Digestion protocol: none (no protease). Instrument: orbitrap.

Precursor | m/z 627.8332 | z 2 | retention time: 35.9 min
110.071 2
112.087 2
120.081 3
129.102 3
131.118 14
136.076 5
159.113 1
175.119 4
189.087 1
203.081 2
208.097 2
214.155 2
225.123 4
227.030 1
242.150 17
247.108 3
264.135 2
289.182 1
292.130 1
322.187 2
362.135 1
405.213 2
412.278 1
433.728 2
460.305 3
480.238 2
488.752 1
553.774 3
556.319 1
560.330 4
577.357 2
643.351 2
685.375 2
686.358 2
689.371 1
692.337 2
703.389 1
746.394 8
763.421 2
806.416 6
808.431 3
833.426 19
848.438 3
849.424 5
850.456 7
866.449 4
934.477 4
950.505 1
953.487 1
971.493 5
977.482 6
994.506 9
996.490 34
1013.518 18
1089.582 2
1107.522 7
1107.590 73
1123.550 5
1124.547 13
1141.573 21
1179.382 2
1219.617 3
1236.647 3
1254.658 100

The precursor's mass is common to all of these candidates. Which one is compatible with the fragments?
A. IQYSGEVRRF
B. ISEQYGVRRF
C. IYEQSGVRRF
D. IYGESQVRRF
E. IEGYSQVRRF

A fits best.

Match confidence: very high, 99%
Labelled peaks: [(322.19, "y2"), (577.36, "y4"), (763.42, "y6"), (850.46, "y7"), (1013.52, "y8"), (1141.57, "y9"), (242.15, "b2"), (405.21, "b3"), (1089.58, "b9"), (560.33, "y4-NH3"), (689.37, "y5-NH3"), (746.39, "y6-NH3"), (833.43, "y7-NH3"), (996.49, "y8-NH3"), (1124.55, "y9-NH3"), (225.12, "b2-NH3"), (214.16, "a2"), (1254.66, "precursor"), (412.28, "int(VRR)"), (112.09, "imm(R-NH3)"), (120.08, "imm(F)"), (136.08, "imm(Y)")]